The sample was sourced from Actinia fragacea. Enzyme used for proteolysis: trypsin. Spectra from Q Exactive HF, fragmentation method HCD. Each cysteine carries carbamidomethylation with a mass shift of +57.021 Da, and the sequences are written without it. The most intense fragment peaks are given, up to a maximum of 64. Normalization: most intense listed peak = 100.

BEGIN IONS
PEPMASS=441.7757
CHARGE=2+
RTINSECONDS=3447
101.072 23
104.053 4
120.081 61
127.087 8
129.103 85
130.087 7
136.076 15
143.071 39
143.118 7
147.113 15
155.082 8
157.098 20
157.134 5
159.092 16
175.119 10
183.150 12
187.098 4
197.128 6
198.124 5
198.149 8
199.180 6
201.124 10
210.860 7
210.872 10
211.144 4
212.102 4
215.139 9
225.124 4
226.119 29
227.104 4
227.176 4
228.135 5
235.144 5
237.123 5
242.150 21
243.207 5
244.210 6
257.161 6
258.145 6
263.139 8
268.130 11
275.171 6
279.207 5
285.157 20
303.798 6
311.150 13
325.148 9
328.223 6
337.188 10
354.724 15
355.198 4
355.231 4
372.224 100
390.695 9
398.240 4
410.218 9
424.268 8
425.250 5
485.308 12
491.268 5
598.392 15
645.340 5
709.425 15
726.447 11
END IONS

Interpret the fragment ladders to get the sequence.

Precursor m/z 441.7757 at 2+ works out to 881.537 Da neutral mass.

Reading from the C-terminal end, the y series starts at water plus a proton (19.018):
y1 147.113: +128.095 = K
y(n) 372.224: +225.111 = a gap consistent with P + Q
y(n) 485.308: +113.084 = L/I
y(n) 598.392: +113.084 = L/I
y(n) 726.447: +128.055 = a gap consistent with Q, or A + G
Final y -> MH+: 156.10 = a gap consistent with R, or G + V

Reading the b ions from the N-terminus, with a proton (1.007) as the start:
b(n) 157.098: +156.091 = a gap consistent with R, or G + V
b(n) 228.135: +71.037 = A
b(n) 285.157: +57.022 = G
b(n) 398.240: +113.083 = L/I

Combined: [156.091]AGLL[225.111]K. These steps give only the mass of each gap. Read L as L or I.

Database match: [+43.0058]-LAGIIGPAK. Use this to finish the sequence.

156.091 = [+43.0058]-L (calculated 156.090)
225.111 = GPA (calculated 225.111)
Whole peptide: calculated 881.533 Da, measured 881.537.

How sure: probable
Marked peaks: 129.103 a1 | 130.087 y1-NH3 | 147.113 y1 | 157.098 b1 | 201.124 y2-NH3 | 226.119 int GPA | 228.135 b2 | 242.150 int AGI | 257.161 a3 | 285.157 b3 | 355.198 y4-NH3 | 355.231 int AGII | 372.224 y4 | 398.240 b4 | 485.308 y5 | 598.392 y6 | 709.425 y8-NH3 | 726.447 y8